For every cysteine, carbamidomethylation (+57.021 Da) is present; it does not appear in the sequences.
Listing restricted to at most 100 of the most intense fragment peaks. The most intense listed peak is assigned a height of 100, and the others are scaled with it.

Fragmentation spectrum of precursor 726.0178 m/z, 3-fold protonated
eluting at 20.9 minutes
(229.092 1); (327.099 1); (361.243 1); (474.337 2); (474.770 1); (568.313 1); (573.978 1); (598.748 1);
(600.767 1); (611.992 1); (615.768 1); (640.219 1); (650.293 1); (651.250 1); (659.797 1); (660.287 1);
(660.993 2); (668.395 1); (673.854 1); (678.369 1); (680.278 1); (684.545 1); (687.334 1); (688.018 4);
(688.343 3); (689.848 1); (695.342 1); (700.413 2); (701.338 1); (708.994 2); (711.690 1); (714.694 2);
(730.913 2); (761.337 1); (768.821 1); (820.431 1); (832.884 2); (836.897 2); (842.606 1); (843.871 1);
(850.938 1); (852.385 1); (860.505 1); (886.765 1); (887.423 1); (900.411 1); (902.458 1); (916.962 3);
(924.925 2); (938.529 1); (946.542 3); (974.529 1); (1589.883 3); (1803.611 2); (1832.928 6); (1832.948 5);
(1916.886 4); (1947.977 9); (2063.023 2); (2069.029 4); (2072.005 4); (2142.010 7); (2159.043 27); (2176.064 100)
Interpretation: NNDDQEEEKKSGNVDITIK, probability 90%
Modifications: none
Formula: C88H146N26O38
Theoretical neutral mass: 2175.0291 Da
Intensity explained: 11%
Backbone bonds with an ion: 6 of 18
Order not fixed by the main ion series: D4-E6, E7-K10, S11-D15, T17-K19
Labelled peaks: y3 (361.243); y4 (474.337); y13^2 (730.913); y16 (1832.928); y16^2 (916.962); y17 (1947.977); b2 (229.092); b10^2 (615.768); y15-17^2 (850.938); b3-17 (327.099)

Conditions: The specimen is from Arabidopsis thaliana. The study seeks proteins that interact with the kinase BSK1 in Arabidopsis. Sample conditions: material: seedlings; time: 10 days; extract: anti-GFP immunoprecipitation. Enzyme used for proteolysis: trypsin. MS2 spectra: CID, acquired on timsTOF Pro.